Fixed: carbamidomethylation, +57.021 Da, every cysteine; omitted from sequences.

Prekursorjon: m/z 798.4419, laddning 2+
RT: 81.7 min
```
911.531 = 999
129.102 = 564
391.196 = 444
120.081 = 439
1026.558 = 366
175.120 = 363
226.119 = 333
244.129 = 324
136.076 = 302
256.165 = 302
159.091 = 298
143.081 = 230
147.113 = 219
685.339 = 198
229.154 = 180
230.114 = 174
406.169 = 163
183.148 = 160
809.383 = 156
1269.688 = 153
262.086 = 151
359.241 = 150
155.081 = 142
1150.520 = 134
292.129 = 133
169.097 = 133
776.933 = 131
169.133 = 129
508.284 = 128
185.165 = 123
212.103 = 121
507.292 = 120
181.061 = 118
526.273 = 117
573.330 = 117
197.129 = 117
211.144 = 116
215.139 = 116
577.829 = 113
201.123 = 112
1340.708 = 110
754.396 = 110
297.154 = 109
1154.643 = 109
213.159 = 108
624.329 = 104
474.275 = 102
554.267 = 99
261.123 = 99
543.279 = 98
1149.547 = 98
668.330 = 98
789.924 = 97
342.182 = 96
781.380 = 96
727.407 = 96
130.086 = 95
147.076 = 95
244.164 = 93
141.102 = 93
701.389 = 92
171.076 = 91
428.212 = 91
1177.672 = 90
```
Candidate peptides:
1. (carb)-VLADKDPLQVDAIR: 90%
Modified residues: carbamylation on the N-terminus | Error: +0.9 ppm | Cleavages seen: 11 of 13
Interpreted peaks: [(175.120, "y(1)"), (359.241, "y(3)"), (474.275, "y(4)"), (573.330, "y(5)"), (701.389, "y(6)"), (911.531, "y(8)"), (1026.558, "y(9)"), (1154.643, "y(10)"), (577.829, "y(10)^2+"), (1269.688, "y(11)"), (1340.708, "y(12)"), (727.407, "y(13)^2+"), (143.081, "b(1)"), (256.165, "b(2)"), (685.339, "b(6)"), (668.330, "b(6)-NH3"), (789.924, "prec-NH3^2+")]

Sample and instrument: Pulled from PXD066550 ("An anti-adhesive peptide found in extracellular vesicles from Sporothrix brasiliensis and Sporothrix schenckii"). In terms of species, the sample is from Sporothrix sp. The protein sample was treated with trypsin for digestion. MS2 spectra: HCD, acquired on Orbitrap Exploris 480.